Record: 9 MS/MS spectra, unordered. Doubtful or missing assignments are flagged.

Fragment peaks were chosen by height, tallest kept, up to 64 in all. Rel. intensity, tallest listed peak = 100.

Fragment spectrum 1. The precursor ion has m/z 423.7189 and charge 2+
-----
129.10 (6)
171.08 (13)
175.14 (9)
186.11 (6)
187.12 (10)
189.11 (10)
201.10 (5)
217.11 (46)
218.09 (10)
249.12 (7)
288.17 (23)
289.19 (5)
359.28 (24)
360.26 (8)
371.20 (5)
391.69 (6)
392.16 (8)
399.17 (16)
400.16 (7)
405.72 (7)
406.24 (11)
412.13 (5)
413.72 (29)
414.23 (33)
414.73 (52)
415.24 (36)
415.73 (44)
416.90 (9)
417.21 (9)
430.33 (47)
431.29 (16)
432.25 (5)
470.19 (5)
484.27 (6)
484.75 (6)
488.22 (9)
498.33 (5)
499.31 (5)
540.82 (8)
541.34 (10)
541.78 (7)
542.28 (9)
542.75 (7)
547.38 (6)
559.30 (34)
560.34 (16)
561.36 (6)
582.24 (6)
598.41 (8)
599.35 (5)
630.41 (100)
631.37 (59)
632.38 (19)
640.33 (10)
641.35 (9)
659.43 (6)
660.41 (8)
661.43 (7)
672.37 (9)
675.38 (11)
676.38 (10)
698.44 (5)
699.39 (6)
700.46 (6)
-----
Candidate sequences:
* TDAEAAIR (prob. 90%)
Precursor error: -1.2 ppm; Intensity explained: 45%; Protein's organism: Bifidobacterium longum; Order not shown by the fragments: T1-D2, A3-E4, A6-I7
Annotation: 175.14 (y1) | 189.11 (a2) | 217.11 (b2) | 288.17 (b3 or y2) | 359.28 (y3) | 360.26 (y3 13C) | 399.17 (b4-H2O) | 414.73 (precursor-H2O++) | 417.21 (b4) | 430.33 (y4) | 431.29 (y4 13C) | 470.19 (b5-H2O) | 488.22 (b5) | 541.34 (y5-H2O or b6-H2O) | 559.30 (y5 or b6) | 630.41 (y6) | 672.37 (b7)

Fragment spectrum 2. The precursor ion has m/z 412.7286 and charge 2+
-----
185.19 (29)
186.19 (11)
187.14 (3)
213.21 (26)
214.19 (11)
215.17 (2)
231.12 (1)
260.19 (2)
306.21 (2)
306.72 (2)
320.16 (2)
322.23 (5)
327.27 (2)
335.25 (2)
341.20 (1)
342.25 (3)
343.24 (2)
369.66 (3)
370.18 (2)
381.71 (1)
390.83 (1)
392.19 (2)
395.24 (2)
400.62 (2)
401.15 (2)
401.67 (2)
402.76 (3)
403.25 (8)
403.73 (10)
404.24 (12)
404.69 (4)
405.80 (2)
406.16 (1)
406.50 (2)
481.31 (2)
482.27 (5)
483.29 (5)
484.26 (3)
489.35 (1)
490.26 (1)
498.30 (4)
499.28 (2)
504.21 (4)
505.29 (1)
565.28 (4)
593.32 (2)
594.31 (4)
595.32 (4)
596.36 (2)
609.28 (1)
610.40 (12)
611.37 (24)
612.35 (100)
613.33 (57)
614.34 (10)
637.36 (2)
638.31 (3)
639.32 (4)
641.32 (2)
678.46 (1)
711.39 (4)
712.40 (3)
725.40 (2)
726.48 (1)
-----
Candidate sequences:
* LVNYTSK (prob. 80%)
Annotation: 185.19 (a2) | 213.21 (b2) | 327.27 (b3) | 403.73 (precursor-H2O++) | 498.30 (y4) | 594.31 (y5-H2O) | 612.35 (y5) | 711.39 (y6)

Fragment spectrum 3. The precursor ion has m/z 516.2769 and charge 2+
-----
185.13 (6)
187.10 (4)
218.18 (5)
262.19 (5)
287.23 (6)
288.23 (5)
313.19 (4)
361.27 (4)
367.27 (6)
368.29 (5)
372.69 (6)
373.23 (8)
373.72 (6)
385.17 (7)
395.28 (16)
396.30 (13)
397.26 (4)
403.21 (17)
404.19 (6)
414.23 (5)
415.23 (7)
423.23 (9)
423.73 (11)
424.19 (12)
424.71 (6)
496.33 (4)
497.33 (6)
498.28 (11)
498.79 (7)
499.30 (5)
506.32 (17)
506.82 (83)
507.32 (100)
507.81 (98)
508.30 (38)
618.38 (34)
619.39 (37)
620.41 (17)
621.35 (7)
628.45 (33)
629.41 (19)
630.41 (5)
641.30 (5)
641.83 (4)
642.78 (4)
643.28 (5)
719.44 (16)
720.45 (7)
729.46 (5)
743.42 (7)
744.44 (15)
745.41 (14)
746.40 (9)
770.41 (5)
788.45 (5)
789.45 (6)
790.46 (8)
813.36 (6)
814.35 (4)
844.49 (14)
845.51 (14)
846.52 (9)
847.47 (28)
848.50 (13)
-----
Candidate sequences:
* ALGATDAAVSR (prob. 80%)
Annotation: 185.13 (b2) | 262.19 (y2) | 313.19 (b4) | 361.27 (y3) | 424.19 (y9++) | 507.32 (precursor-H2O++) | 618.38 (y6) | 719.44 (y7) | 720.45 (y7 13C) | 770.41 (b9) | 790.46 (y8) | 847.47 (y9) | 848.50 (y9 13C)

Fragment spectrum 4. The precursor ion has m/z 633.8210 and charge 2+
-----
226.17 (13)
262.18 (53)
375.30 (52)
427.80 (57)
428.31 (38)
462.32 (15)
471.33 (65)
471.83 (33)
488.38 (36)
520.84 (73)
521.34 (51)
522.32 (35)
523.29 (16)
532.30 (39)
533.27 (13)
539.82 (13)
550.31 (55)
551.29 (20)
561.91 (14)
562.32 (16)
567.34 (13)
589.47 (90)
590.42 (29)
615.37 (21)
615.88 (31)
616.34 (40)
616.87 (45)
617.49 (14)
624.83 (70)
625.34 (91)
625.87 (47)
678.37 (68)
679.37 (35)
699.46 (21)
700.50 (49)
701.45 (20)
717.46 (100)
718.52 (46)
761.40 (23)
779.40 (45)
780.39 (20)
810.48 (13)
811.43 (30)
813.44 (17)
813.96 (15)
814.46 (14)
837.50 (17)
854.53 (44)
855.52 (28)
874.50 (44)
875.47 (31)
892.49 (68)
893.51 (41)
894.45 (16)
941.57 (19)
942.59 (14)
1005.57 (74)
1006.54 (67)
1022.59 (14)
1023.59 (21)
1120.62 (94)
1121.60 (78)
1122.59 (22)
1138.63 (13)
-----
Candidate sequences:
* (-17.03)-QDVSHQTLLDK (prob. 99%)
Precursor error: +1.8 ppm; Intensity explained: 67%; Protein's organism: Bifidobacterium longum; Order not shown by the fragments: Q1-D2
Annotation: 262.18 (y2) | 375.30 (y3) | 427.80 (y7++) | 462.32 (y8-H2O++) | 471.33 (y8++ or y4-NH3) | 488.38 (y4) | 520.84 (y9++) | 532.30 (b5-H2O) | 550.31 (b5) | 551.29 (b5 13C) | 589.47 (y5) | 590.42 (y5 13C) | 624.83 (precursor-H2O++) | 678.37 (b6) | 679.37 (b6 13C) | 699.46 (y6-H2O) | 717.46 (y6) | 718.52 (y6 13C) | 761.40 (b7-H2O) | 779.40 (b7) | 780.39 (b7 13C) | 837.50 (y7-NH3) | 854.53 (y7) | 855.52 (y7 13C) | 874.50 (b8-H2O) | 875.47 (b8-H2O 13C) | 892.49 (b8) | 893.51 (b8 13C) | 941.57 (y8) | 942.59 (y8 13C) | 1005.57 (b9) | 1022.59 (y9-H2O) | 1023.59 (y9-NH3) | 1120.62 (b10) | 1121.60 (b10 13C) | 1138.63 (y10-NH3)

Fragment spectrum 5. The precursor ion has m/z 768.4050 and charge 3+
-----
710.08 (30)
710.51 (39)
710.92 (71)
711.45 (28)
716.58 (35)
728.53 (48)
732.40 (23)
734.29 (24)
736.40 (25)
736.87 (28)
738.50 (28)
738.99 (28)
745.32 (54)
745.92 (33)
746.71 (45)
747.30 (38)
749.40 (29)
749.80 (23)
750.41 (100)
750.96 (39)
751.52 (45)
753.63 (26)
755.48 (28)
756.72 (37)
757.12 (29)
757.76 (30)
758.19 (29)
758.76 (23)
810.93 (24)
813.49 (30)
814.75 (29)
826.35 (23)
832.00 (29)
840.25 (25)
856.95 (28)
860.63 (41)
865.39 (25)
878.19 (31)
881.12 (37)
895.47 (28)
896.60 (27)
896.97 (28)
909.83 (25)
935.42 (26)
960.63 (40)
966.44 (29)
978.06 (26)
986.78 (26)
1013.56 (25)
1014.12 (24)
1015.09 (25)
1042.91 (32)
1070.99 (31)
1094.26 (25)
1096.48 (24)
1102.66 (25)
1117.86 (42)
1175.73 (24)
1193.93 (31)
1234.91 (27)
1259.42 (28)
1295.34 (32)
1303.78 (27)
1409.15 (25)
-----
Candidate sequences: no reliable match

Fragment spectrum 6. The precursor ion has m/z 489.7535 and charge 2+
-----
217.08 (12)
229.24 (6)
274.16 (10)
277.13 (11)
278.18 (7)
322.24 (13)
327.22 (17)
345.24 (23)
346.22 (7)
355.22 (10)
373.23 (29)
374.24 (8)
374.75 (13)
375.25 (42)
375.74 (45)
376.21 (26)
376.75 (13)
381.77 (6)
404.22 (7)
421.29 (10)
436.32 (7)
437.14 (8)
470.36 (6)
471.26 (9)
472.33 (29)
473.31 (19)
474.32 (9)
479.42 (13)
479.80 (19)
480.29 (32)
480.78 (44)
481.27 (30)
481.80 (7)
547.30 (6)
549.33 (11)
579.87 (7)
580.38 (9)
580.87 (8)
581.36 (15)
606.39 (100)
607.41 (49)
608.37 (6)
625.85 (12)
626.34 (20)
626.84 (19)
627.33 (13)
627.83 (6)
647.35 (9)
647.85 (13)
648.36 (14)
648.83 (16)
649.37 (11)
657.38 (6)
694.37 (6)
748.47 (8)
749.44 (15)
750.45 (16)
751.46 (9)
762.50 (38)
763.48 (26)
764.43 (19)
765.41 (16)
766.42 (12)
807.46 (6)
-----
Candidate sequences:
* TDGVGQVFR (prob. 90%)
Precursor error: -0.6 ppm; Intensity explained: 33%; Protein's organism: Bifidobacterium longum; Order not shown by the fragments: T1-D2, F8-R9
Annotation: 217.08 (b2) | 274.16 (b3) | 322.24 (y2) | 355.22 (b4-H2O) | 373.23 (b4) | 374.24 (b4 13C) | 381.77 (y7++) | 404.22 (y3-NH3) | 421.29 (y3) | 480.78 (precursor-H2O++) | 549.33 (y4) | 606.39 (y5) | 607.41 (y5 13C) | 657.38 (b7) | 762.50 (y7)

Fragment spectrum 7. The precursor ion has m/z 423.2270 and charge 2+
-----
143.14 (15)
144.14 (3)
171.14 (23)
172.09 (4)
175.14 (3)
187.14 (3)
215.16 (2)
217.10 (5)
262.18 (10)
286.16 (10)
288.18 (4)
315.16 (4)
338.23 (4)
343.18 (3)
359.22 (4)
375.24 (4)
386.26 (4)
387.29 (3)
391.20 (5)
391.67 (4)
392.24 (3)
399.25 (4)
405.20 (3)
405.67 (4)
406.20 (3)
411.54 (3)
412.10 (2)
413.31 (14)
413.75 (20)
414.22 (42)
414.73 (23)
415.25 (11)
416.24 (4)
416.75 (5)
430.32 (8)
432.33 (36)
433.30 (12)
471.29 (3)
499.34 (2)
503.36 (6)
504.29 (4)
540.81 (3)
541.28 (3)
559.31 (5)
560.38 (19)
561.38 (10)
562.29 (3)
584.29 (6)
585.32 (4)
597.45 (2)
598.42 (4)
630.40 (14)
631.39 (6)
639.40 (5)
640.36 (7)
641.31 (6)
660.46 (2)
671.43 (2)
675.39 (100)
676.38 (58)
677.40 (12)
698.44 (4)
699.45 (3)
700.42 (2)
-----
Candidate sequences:
* AVDGAGLSR (prob. 99%)
Precursor error: -1.0 ppm; Intensity explained: 53%; Protein's organism: Bifidobacterium longum; Order not shown by the fragments: A1-V2
Annotation: 143.14 (a2) | 171.14 (b2) | 175.14 (y1) | 262.18 (y2) | 286.16 (b3) | 343.18 (b4) | 375.24 (y3) | 432.33 (y4) | 433.30 (y4 13C) | 471.29 (b6) | 503.36 (y5) | 560.38 (y6) | 561.38 (y6 13C) | 584.29 (b7) | 671.43 (b8) | 675.39 (y7) | 676.38 (y7 13C)

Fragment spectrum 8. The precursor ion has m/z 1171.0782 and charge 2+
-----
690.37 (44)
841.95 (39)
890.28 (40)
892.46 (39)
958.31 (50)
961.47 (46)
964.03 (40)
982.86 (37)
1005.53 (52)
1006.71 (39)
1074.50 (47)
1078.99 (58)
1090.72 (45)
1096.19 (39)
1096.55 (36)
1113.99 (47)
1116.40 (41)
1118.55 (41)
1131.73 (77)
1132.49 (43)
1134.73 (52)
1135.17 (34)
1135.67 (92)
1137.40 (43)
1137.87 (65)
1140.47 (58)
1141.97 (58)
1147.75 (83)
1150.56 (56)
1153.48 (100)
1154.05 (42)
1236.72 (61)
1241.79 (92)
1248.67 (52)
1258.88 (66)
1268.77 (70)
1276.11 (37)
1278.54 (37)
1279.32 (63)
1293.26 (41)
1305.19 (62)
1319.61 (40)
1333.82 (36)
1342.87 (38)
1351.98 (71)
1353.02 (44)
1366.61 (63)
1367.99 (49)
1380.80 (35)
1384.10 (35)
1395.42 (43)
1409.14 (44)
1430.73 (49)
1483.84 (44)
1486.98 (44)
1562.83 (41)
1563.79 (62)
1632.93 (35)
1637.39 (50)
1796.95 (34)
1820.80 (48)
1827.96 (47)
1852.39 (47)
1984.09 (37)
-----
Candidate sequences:
* VVDDTTFTVDLDQSDSVFPIK (prob. 70%)
Annotation: 690.37 (y6) | 892.46 (y8) | 1135.67 (y10) | 1248.67 (y11) | 1563.79 (y14)

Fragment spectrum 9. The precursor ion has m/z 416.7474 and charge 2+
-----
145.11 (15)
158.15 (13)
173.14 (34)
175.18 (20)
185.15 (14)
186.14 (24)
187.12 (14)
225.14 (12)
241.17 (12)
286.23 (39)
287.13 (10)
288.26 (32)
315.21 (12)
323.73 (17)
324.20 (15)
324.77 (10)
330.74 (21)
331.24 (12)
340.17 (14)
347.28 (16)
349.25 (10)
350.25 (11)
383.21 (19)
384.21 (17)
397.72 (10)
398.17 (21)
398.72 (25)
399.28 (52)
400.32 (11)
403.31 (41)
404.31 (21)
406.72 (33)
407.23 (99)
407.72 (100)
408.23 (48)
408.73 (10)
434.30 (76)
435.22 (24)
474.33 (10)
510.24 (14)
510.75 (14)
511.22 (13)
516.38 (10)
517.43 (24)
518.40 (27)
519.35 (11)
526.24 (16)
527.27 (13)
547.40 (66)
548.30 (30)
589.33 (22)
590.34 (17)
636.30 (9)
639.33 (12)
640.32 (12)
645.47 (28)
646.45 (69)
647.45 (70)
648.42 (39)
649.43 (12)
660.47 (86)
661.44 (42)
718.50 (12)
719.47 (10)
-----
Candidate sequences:
* TALLSATR (prob. 80%)
Annotation: 145.11 (a2) | 158.15 (y1-NH3) | 173.14 (b2) | 175.18 (y1) | 286.23 (b3) | 330.74 (y6++) | 347.28 (y3) | 399.28 (b4) | 400.32 (b4 13C) | 407.72 (precursor-H2O++) | 434.30 (y4) | 435.22 (y4 13C) | 547.40 (y5) | 548.30 (y5 13C) | 660.47 (y6) | 661.44 (y6 13C)

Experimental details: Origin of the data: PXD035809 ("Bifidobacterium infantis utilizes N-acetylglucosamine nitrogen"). The study covers Bifidobacterium longum subsp. infantis and Bifidobacterium longum subsp. infantis ATCC 15697 = JCM 1222 = DSM 20088. The study tests whether Bifidobacterium longum subsp. infantis can use the nitrogen in N-acetylglucosamine (NAG), an amino sugar residue of human milk oligosaccharides, as a nitrogen source. The type strain was grown in modified MRS with complex nitrogen, L-cysteine only, or L-cysteine plus NAG, in triplicate. Some cultures carried 15N-labeled NAG or 15N-labeled L-cysteine so that incorporation into the proteome could be tracked and compared. Sample conditions: strain: ATCC 15697 (UMA 272); material: cells; medium: modified MRS with L-cysteine 0.03% and N-acetylglucosamine 2%; treatment: 15N-labeled N-acetylglucosamine; time: mid-exponential phase. The proteins underwent trypsin digestion. Tandem mass spectra were obtained on Orbitrap Fusion. MS2 resolution: low (0.5 m/z tolerance).